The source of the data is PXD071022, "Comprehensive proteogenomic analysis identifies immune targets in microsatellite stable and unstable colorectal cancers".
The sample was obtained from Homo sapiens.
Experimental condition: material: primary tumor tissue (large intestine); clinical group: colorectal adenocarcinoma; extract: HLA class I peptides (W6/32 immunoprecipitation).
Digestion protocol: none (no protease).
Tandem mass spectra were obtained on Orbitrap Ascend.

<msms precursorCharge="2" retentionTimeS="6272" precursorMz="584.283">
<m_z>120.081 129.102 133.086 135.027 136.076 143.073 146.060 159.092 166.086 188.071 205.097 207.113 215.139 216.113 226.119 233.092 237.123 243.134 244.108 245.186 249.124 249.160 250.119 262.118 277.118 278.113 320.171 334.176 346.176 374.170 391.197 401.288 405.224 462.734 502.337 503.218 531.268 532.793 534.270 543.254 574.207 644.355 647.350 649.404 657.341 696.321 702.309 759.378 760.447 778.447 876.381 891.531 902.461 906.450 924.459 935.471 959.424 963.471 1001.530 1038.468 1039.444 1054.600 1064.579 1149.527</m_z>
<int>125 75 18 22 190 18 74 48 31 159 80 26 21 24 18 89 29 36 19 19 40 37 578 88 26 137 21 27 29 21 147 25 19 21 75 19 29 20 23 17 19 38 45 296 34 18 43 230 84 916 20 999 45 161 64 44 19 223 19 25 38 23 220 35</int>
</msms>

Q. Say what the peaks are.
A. 120.081 [imm(F)], 136.076 [imm(Y)], 159.092 [imm(W)], 205.097 [y1], 244.108 [y2-18], 262.118 [y2], 320.171 [b2], 531.268 [b4], 644.355 [b5], 759.378 [b6], 906.450 [b7], 935.471 [a8], 963.471 [b8]

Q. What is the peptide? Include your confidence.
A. RYPNLDFGW, almost certain
Further peaks fit a co-eluting peptide: NYIEFTRIL (2+), giving 245.186 [y2], 278.113 [b2], 391.197 [b3], 401.288 [y3], 502.337 [y4], 649.404 [y5], 778.447 [y6], 891.531 [y7], 924.459 [b7], 1054.600 [y8]